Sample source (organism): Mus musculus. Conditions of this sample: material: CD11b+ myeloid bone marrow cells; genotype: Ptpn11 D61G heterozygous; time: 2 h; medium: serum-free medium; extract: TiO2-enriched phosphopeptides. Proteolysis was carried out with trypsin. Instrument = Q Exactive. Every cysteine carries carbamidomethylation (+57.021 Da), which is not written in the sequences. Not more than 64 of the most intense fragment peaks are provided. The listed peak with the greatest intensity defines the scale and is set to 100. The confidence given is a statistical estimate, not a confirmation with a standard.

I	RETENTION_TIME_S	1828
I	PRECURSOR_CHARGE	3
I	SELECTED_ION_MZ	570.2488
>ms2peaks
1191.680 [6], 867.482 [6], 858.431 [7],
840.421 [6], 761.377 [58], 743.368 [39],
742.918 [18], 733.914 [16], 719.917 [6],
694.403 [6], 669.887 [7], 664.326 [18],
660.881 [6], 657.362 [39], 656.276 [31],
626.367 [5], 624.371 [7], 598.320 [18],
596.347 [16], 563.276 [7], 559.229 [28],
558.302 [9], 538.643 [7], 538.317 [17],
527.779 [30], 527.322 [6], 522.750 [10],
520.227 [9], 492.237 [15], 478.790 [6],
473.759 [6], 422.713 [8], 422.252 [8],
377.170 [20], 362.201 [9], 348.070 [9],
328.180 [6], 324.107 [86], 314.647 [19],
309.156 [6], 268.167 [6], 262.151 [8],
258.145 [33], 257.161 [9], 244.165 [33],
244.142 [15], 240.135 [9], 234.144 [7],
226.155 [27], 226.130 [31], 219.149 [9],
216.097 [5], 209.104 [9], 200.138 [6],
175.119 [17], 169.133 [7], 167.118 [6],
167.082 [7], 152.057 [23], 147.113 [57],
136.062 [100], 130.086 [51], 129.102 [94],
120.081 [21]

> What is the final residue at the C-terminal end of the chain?
Residue: arginine (R).

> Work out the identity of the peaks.
175.119,y1
226.155,b2
244.142,y2-H2O
262.151,y2
377.170,b7-H3PO4^2+
492.237,y4
559.229,b5-H3PO4
563.276,y5
656.276,b6-H3PO4
664.326,y6
743.368,y7-H2O
761.377,y7
840.421,y8-H2O
858.431,y8

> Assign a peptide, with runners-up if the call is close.
KPS[+79.9663]PS[+79.9663]PPPPTATESR (confident, 99%)

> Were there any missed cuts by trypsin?
There are none.